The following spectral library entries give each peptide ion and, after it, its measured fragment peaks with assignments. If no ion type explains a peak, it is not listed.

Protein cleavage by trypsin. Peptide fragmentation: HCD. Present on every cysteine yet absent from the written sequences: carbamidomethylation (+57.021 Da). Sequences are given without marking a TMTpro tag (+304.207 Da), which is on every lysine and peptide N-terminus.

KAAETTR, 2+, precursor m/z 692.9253
112.087, 19 (imm R-NH3)
157.109, 5 (y1-H2O)
158.092, 9 (y1-NH3)
175.119, 99 (y1)
276.167, 20 (y2)
305.214, 17 (intact tag)
377.214, 66 (y3)
504.822, 11 (b4(2+))
506.257, 6 (y4)
577.294, 14 (y5)
605.867, 10 (b6(2+))
648.331, 32 (y6)
683.921, 17 (precursor-H2O(2+))
684.411, 100 (precursor-NH3(2+))
737.518, 18 (b1)
808.546, 6 (b2)
879.589, 8 (b3)
1008.637, 19 (b4)
1109.680, 8 (b5)
Match probability: 99%

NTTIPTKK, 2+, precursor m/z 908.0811
305.214, 11 (intact tag)
391.262, 3 (a1)
419.257, 15 (b1)
451.320, 15 (y1)
492.310, 3 (a2)
520.305, 12 (b2)
541.365, 12 (y4(2+))
593.358, 5 (a3)
597.907, 3 (y5(2+))
603.342, 10 (b3-H2O)
613.398, 1 (int PTK-H2O)
621.353, 41 (b3)
631.410, 5 (int PTK)
648.433, 1 (y6(2+))
682.923, 3 (b7(2+))
698.957, 2 (y7(2+))
706.442, 13 (a4)
716.427, 11 (b4-H2O)
734.437, 44 (b4)
883.623, 9 (y2)
899.074, 6 (precursor-H2O(2+))
932.538, 3 (b6)
984.671, 4 (y3)
1063.712, 4 (y4-H2O)
1081.723, 100 (y4)
1194.808, 8 (y5)
1295.855, 5 (y6)
1336.851, 1 (a7)
1364.841, 4 (b7)
1396.902, 5 (y7)
Match probability: 99%